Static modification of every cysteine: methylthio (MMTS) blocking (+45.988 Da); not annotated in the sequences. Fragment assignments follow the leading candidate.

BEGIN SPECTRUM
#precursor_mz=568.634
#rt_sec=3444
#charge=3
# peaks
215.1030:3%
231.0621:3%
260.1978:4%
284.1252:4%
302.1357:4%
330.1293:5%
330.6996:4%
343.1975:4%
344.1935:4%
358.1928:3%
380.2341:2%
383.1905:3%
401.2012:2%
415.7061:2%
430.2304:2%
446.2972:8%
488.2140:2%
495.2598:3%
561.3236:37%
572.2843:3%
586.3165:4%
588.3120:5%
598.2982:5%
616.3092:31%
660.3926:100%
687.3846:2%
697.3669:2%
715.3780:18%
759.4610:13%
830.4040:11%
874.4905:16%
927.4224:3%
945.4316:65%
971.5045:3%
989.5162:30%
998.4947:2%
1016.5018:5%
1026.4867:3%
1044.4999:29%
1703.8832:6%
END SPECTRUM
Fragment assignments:
215.1030: internal VD
231.0621: internal DD
260.1978: y2
284.1252: internal VDS-H2O
302.1357: internal VDS
330.1293: internal VDD
330.6996: y6 2+
343.1975: b3
358.1928: b6 2+
380.2341: y7 2+
401.2012: internal VVDS
415.7061: b7 2+
430.2304: b4
446.2972: y4
488.2140: internal VDSW
495.2598: y9 2+
561.3236: y5
572.2843: b10 2+
588.3120: a5
598.2982: b5-H2O
616.3092: b5
660.3926: y6
687.3846: a6
697.3669: b6-H2O
715.3780: b6
759.4610: y7
830.4040: b7
874.4905: y8
927.4224: b8-H2O
945.4316: b8
971.5045: y9-H2O
989.5162: y9
1016.5018: a9
1026.4867: b9-H2O
1044.4999: b9
1703.8832: prec
Candidates, best first:
1. KVDSWVDDVVDSVLK 0.99
Theoretical neutral mass: 1702.8778 Da; Explained intensity: 97%; Bond coverage: 10 of 14; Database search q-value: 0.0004; Protein: Dynein light chain, putative (Tb11.02.1135, Q386E6); Location: 40-54

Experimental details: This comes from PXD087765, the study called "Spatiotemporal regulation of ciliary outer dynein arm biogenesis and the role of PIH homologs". Origin (species): Trypanosoma brucei. Experimental condition: genotype: PIH1D1 RNAi knockdown. Protease: trypsin. Instrument for these spectra: TripleTOF 5600.